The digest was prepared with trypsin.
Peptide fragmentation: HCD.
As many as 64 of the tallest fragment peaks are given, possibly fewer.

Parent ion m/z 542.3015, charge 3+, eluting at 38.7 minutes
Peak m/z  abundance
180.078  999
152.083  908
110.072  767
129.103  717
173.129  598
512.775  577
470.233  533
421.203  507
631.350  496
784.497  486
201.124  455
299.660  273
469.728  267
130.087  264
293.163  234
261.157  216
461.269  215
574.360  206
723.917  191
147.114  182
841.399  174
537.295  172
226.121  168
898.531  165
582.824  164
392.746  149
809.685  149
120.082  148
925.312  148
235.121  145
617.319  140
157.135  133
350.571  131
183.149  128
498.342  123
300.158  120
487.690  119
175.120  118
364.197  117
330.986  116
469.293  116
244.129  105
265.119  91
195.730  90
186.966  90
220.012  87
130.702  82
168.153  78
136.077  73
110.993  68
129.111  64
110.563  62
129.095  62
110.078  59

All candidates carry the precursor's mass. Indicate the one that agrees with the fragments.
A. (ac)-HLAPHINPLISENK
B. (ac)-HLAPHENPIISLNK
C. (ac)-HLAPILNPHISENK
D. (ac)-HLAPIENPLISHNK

B fits best. The number of matched b and y ions is 8 for A, 16 for B, 8 for C and 7 for D.

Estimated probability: 0.99
Identified fragments:
mz,ion
180.078,b1
152.083,a1
110.072,imm H
129.103,y1-H2O
173.129,IS-CO internal
421.203,b7^2
631.350,y11^2
784.497,y7
201.124,IS internal
299.660,b5^2
469.728,b8^2
130.087,y1-NH3
293.163,b2
261.157,y2
461.269,y4
574.360,y5
147.114,y1
841.399,b7
898.531,y8
582.824,y10^2
392.746,y7^2
235.121,PH internal
617.319,b11-H2O^2
364.197,b3
244.129,y2-NH3